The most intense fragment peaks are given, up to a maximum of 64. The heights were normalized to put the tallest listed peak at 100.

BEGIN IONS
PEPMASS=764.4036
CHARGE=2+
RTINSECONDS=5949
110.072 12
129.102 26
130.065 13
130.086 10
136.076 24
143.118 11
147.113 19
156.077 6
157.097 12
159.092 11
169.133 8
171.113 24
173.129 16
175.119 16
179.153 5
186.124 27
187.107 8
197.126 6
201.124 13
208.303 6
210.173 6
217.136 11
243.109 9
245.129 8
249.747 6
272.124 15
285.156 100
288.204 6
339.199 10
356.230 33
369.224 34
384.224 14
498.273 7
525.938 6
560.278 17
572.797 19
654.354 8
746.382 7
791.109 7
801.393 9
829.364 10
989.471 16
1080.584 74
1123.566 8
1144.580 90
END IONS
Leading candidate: VANVPFVM[Oxidation]GVEPPR (very high)
PTMs: oxidation on M8
Error: +0.7 ppm
Neutral mass: 1526.793 Da
Stretches of unproven order: V1-A2, P5-V7, G9-E11
Fragment annotation: 175.119 is y1, 369.224 is y3, 654.354 is y6, 801.393 is y7, 1144.580 is y10, 572.797 is y10²⁺, 171.113 is b2, 285.156 is b3, 384.224 is b4, 1080.584 is y10-CH4SO, 143.118 is a2, 356.230 is a4, 129.102 is int(GV-CO), 157.097 is int(GV), 245.129 is int(PF)

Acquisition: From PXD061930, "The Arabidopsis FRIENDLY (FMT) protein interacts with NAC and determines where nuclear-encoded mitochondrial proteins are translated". The origin of the sample is Arabidopsis thaliana. The sample: material: seedlings; time: 8 days growth, 6 h biotin labelling; medium: liquid medium; extract: streptavidin-purified biotinylated proteins, on-bead trypsin digest. Protein digestion was performed with trypsin. Acquisition was done on Q Exactive Plus.